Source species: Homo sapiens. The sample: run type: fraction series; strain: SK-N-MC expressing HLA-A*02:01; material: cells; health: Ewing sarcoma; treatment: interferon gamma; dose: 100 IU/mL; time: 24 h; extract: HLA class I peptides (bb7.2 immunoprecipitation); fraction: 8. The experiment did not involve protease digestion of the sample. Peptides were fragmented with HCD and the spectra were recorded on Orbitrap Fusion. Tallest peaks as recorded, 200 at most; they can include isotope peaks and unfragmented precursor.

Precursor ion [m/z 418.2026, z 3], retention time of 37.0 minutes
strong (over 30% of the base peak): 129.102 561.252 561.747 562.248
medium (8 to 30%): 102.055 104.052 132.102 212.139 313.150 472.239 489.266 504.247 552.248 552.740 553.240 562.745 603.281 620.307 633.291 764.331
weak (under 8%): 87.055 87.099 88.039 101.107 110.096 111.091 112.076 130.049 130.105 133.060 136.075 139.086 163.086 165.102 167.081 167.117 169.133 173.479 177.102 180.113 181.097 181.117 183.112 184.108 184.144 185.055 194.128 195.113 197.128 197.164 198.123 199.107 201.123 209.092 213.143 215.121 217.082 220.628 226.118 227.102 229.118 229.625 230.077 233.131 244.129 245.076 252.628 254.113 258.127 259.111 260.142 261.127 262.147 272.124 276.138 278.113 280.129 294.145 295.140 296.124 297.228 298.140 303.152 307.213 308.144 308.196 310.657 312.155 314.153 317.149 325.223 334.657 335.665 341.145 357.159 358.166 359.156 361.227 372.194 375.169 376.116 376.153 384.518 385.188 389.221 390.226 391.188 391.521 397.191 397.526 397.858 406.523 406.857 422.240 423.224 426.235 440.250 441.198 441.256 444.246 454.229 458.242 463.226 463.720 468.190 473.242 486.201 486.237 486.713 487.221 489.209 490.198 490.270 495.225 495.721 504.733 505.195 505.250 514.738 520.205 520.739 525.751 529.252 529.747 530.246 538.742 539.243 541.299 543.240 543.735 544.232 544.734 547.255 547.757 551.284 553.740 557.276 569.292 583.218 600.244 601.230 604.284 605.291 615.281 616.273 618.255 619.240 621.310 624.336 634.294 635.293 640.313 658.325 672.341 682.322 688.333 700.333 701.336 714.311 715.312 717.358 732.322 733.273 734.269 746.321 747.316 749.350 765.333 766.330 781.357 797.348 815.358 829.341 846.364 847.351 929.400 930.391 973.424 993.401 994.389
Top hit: KM(+15.99)LDEMKDNL - near certain, 99%
Elemental formula: C51H89N13O19S2
Calculated monoisotopic mass: 1251.5839 Da
Precursor error: +1.6 ppm
Intensity explained: 48%
Bond coverage: 6 of 9
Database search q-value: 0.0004
Protein's organism: Homo sapiens
Measured neutral mass: 1251.586 Da
Peak identities:
87.055: immonium N
88.039: immonium D
101.107: a1
102.055: immonium E
104.052: immonium M
132.102: y1
195.113: b3 2+
212.139: b2-CH4SO
213.143: b2-CH4SO isotope
217.082: int. DE-CO
229.118: y2-NH3
230.077: int. DN
233.131: int. M(+15.99)L-CO
244.129: int. KD
245.076: int. DE
252.628: b4 2+
258.127: b2-H2O
259.111: b2-NH3
260.142: int. MK
261.127: int. M(+15.99)L
276.138: b2
308.144: b5-H2O 2+
310.657: y5 2+
317.149: b5 2+
325.223: b3-CH4SO
361.227: a3
372.194: b3-NH3
375.169: int. MKD
376.116: int. DEM
376.153: int. M(+15.99)LD
389.221: b3
390.226: b3 isotope
440.250: b4-CH4SO
441.256: b4-CH4SO isotope
472.239: y4-NH3
473.242: y4-NH3 isotope
486.237: b4-H2O
487.221: b4-NH3
489.209: int. MKDN
489.266: y4
490.270: y4 isotope
495.225: b8-H2O 2+
504.247: b4
505.195: int. M(+15.99)LDE
505.250: b4 isotope
552.248: b9-H2O 2+
552.740: b9-NH3 2+
553.240: b9-NH3 2+ isotope
553.740: b9-NH3 2+ 2nd isotope
561.252: b9 2+
569.292: b5-CH4SO
603.281: y5-NH3
604.284: y5-NH3 isotope
605.291: y5-NH3 2nd isotope
615.281: b5-H2O
620.307: y5
621.310: y5 isotope
633.291: b5
634.294: b5 isotope
635.293: b5 2nd isotope
700.333: b6-CH4SO
701.336: b6-CH4SO isotope
732.322: y6-NH3
746.321: b6-H2O
749.350: y6
764.331: b6
765.333: b6 isotope
766.330: b6 2nd isotope
846.364: y7-H2O
847.351: y7-NH3